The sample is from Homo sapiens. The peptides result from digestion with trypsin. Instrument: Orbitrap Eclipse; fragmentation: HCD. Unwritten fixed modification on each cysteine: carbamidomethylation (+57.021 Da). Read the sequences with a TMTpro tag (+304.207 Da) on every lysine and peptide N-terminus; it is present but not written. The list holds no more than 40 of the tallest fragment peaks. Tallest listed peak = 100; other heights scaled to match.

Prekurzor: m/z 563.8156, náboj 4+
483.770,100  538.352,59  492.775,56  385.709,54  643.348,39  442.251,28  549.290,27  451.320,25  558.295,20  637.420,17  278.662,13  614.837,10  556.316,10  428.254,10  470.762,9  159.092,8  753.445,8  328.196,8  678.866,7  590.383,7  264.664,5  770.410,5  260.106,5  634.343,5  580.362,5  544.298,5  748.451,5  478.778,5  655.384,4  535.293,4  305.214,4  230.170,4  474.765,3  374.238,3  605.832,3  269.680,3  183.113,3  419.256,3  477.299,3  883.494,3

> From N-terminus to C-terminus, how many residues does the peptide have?
Residue count: 16.

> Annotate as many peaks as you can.
451.320: y1 +K, 538.352: y2 +S, 269.680: y2(2+), 637.420: y3 +V, 419.256: b2 +GG, 556.316: b3 +H, 278.662: b3(2+), 655.384: b4 +V, 328.196: b4(2+), 770.410: b5 +D, 385.709: b5(2+), 883.494: b6 +L, 442.251: b6(2+), 492.775: b7(2+) +T, 558.295: b8(2+) +M, 614.837: b9(2+) +L, 643.348: b10(2+) +G, 678.866: b11(2+) +A, 748.451: y4-17, 374.238: y4-18(2+), 483.770: b7-18(2+), 549.290: b8-18(2+), 605.832: b9-18(2+), 634.343: b10-18(2+), 260.106: int MQ, 305.214: tag ion

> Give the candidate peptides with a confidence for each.
GGHVDLTMLGAMQVSK
ID confidence: 99%

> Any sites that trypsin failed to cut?
No missed sites.

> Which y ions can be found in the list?
y1, y2 and y3.

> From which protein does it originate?
Succinyl-CoA:3-ketoacid coenzyme A transferase 1, mitochondrial (OXCT1, P55809), residues 391 to 406.